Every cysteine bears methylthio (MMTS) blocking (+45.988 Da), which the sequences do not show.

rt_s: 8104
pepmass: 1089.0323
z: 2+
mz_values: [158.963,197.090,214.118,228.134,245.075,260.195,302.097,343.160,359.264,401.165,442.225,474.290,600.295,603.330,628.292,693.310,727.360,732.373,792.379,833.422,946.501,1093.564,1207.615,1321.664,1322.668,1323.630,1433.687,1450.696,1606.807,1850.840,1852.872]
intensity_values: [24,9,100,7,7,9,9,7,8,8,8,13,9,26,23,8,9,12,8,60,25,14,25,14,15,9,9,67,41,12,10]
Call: VNIDEGVENNFITEEDVIK [0.99]
Mods: none; Molecular formula: C94H149N23O36; Mass error: -1.6 ppm; Share of listed intensity explained: 90%; Source protein: Signal transduction protein MDG1 (MDG1, P53885); Taxon: Saccharomyces cerevisiae; Precursor neutral mass: 2176.050 Da
Assigned peaks:
197.090	b2-NH3+
214.118	b2+
228.134	internal-NI
245.075	internal-DE
260.195	y2+
302.097	internal-DEG
343.160	internal-NID
359.264	y3+
401.165	internal-DEGV
442.225	b4+
474.290	y4+
600.295	a6+
603.330	y5+
628.292	b6+
727.360	b7+
732.373	y6+
833.422	y7+
946.501	y8+
1093.564	y9+
1207.615	y10+
1321.664	y11+
1322.668	y11+ isotope
1433.687	y12-NH3+
1450.696	y12+
1606.807	y14+
1850.840	y16+

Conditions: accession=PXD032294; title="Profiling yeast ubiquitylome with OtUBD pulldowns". Sample source (organism): Saccharomyces cerevisiae. Sample details: material: whole cell lysate, affinity pulldown eluate; medium: YPD; time: mid-exponential phase. Peptides were generated by digestion with trypsin. Analysis was carried out on Q Exactive.